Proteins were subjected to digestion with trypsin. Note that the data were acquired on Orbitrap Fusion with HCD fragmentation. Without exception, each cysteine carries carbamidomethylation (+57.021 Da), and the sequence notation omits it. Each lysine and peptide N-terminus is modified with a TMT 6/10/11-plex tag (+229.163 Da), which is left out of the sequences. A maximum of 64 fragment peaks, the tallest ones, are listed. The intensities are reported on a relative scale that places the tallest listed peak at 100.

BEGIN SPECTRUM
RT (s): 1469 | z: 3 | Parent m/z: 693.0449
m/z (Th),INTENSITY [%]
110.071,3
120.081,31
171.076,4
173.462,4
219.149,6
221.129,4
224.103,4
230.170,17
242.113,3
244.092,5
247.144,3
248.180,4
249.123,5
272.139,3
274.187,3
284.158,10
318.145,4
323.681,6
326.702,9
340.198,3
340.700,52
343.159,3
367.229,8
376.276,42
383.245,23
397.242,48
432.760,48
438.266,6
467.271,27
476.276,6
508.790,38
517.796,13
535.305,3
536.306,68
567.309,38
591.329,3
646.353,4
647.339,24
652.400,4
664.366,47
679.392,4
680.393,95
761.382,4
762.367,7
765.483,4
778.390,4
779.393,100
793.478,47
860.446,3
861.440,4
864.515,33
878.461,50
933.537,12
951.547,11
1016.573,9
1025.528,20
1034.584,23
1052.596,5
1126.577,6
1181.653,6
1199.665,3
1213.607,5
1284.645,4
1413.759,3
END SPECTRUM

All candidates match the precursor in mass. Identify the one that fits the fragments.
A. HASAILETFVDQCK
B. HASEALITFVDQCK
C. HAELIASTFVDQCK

Answer C: HAELIASTFVDQCK. Count of matched b and y ions: 14 for A, 14 for B and 24 for C.

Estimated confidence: firm
Annotation:
| m/z | ion |
|---|---|
| 110.071 | imm H |
| 120.081 | imm F |
| 219.149 | int FV-CO |
| 221.129 | int TF-CO |
| 230.170 | intact tag |
| 244.092 | int DQ |
| 247.144 | int FV |
| 249.123 | int TF |
| 284.158 | b3++ |
| 340.700 | b4++ |
| 343.159 | int VDQ |
| 367.229 | b1 |
| 376.276 | y1 |
| 397.242 | b5++ |
| 432.760 | b6++ |
| 438.266 | b2 |
| 467.271 | b7-H2O++ |
| 476.276 | b7++ |
| 517.796 | b8-H2O++ |
| 536.306 | y2 |
| 567.309 | b3 |
| 591.329 | b9-H2O++ |
| 646.353 | y3-H2O |
| 647.339 | y3-NH3 |
| 652.400 | a4 |
| 664.366 | y3 |
| 680.393 | b4 |
| 761.382 | y4-H2O |
| 762.367 | y4-NH3 |
| 765.483 | a5 |
| 779.393 | y4 |
| 793.478 | b5 |
| 860.446 | y5-H2O |
| 861.440 | y5-NH3 |
| 864.515 | b6 |
| 878.461 | y5 |
| 933.537 | b7-H2O |
| 951.547 | b7 |
| 1025.528 | y6 |
| 1034.584 | b8-H2O |
| 1052.596 | b8 |
| 1126.577 | y7 |
| 1181.653 | b9-H2O |
| 1199.665 | b9 |
| 1213.607 | y8 |
| 1284.645 | y9 |
| 1413.759 | b11 |